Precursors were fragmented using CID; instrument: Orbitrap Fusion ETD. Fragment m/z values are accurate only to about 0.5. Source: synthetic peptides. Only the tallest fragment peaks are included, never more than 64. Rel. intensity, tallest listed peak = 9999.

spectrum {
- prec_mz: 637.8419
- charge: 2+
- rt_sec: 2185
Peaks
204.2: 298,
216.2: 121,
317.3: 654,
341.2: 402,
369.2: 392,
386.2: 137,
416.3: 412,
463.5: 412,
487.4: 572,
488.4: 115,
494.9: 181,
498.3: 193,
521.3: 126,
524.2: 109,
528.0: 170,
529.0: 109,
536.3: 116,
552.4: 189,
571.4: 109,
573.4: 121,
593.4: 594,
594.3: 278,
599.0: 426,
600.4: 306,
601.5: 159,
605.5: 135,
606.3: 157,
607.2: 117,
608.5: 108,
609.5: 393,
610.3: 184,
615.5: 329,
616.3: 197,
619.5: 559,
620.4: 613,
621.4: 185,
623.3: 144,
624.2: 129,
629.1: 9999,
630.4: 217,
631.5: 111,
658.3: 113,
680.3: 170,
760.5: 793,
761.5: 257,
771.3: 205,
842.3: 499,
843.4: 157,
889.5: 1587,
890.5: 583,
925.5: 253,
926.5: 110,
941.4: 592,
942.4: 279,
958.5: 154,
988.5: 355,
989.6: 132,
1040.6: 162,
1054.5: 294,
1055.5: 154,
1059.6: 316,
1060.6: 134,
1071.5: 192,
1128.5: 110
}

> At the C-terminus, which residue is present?
Lysine, i.e. K.

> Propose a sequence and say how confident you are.
#1 QSAVEC(cam)IAVLGK | firm

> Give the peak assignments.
{"204.2": "y2", "317.3": "y3", "369.2": "b4-NH3", "416.3": "y4", "487.4": "y5", "488.4": "y5 isotope", "600.4": "y6", "601.5": "y6 isotope", "629.1": "precursor-H2O^2+", "760.5": "y7", "761.5": "y7 isotope", "771.3": "b7-NH3", "842.3": "b8-NH3", "843.4": "b8-NH3 isotope", "889.5": "y8", "890.5": "y8 isotope", "941.4": "b9-NH3", "942.4": "b9-NH3 isotope", "988.5": "y9", "989.6": "y9 isotope", "1054.5": "b10-NH3", "1055.5": "b10-NH3 isotope", "1059.6": "y10", "1060.6": "y10 isotope"}

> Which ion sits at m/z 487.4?
You are looking at y5 at m/z 487.4, which corresponds to the last 5 residues (AVLGK), charge 1+.